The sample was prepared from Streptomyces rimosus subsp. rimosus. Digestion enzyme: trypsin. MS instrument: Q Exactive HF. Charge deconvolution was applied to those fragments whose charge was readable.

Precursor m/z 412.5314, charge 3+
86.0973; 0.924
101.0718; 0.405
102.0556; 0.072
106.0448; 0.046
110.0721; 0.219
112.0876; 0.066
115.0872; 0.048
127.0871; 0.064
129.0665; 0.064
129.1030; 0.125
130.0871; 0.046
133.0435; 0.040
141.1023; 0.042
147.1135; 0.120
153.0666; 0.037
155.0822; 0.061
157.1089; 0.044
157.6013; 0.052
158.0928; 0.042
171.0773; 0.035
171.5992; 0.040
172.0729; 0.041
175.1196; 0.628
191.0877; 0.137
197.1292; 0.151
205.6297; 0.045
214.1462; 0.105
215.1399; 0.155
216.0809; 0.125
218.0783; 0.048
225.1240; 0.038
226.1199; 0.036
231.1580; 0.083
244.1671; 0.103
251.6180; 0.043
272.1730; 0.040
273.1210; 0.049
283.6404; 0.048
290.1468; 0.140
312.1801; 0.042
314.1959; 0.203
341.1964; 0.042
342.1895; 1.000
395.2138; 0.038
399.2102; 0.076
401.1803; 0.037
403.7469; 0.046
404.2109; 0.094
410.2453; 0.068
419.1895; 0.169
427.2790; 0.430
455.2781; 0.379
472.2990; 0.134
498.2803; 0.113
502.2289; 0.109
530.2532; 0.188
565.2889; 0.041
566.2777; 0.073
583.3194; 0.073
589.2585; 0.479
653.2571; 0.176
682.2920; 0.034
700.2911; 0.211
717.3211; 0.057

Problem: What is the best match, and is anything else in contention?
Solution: RGQIQSM(+15.99)EDR
Probability: 99%

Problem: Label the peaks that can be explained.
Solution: 86.10 (Imm-L/I) | 101.07 (Imm-Q) | 102.06 (Imm-E) | 112.09 (Imm-R-NH3) | 157.11 (y(1)-H2O+) | 158.09 (y(1)-NH3+) | 171.60 (b(3)++) | 175.12 (y(1)+) | 273.12 (y(2)-NH3+) | 290.15 (y(2)+) | 314.20 (a(3)+) | 342.19 (b(3)+) | 401.18 (y(3)-H2O+) | 419.19 (y(3)+) | 427.28 (a(4)+) | 455.28 (b(4)+) | 502.23 (y(4)-CH4SO+) | 589.26 (y(5)-CH4SO+) | 653.26 (y(5)+) | 717.32 (y(6)-CH4SO+)